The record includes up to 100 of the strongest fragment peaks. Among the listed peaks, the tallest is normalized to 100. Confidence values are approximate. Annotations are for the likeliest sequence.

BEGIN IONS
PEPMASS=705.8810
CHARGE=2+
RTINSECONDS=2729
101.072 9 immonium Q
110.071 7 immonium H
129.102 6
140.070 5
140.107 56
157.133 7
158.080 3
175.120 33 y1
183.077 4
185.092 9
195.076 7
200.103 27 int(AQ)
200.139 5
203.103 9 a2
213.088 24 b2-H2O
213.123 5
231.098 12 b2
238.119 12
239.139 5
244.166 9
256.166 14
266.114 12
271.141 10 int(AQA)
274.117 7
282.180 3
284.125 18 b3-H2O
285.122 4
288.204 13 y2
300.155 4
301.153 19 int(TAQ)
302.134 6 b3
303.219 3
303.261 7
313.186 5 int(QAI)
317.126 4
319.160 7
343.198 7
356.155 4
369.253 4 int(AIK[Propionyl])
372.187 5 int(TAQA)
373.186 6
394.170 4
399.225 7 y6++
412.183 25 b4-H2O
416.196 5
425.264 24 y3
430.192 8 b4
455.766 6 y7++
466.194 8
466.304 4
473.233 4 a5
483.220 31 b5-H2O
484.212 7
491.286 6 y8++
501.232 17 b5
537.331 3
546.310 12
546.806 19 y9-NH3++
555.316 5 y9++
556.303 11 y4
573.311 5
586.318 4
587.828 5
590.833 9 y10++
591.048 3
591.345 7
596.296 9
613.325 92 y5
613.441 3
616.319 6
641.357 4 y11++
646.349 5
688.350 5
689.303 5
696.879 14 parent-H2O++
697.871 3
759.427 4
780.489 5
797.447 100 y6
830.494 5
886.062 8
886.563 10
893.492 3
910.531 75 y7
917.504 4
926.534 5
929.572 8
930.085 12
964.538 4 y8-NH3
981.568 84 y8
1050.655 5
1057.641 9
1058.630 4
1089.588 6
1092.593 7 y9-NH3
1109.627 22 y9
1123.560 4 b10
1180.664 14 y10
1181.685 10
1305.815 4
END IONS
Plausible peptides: {"ETAQAIK[Propionyl]GMHIR": 0.90}
Mods: propionylation on K7; Molecular formula: C60H103N19O18S; Intensity explained: 65%; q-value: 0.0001; Species: Homo sapiens; Neutral mass: 1409.747 Da

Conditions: The sample was prepared from Homo sapiens. Sample conditions: strain: U2OS; material: cells (histone gel bands from total extract). Digestion was done with trypsin. These are HCD spectra acquired on Q Exactive HF.